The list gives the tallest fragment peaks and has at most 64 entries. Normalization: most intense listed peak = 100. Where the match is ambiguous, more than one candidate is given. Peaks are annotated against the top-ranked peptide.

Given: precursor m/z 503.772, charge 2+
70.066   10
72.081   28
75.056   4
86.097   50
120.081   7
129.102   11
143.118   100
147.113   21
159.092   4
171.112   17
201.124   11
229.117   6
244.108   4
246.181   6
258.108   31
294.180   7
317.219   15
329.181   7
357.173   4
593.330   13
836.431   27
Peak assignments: 147.113 -> y1 +K; 294.180 -> y2 +F; 593.330 -> y5 +GEI; 836.431 -> y7 +GW; 171.112 -> b2 +GI; 129.102 -> y1-18; 143.118 -> a2; 244.108 -> int GW; 86.097 -> imm(L/I); 120.081 -> imm(F); 159.092 -> imm(W)
Candidate: GIGWGEIFK
Reliability: very strong, 99%
Molecular formula: C49H71N11O12
Monoisotopic mass: 1005.5284 Da
Bond coverage: 4 of 8
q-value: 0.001
Protein match: Lipopolysaccharide core heptose(I) kinase (waaP, Q88QZ0)
Position in protein: 55-63
Precursor neutral mass: 1005.529 Da

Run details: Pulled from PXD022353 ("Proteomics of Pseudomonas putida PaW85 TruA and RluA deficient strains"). Material from Pseudomonas putida KT2440 was analysed. Sample conditions: strain: PaW85 (KT2440 isogenic); material: whole cells; genotype: wild type; medium: M9 glucose + casamino acids; time: mid-log phase. For digestion, trypsin was used. The instrument used was LTQ Orbitrap XL.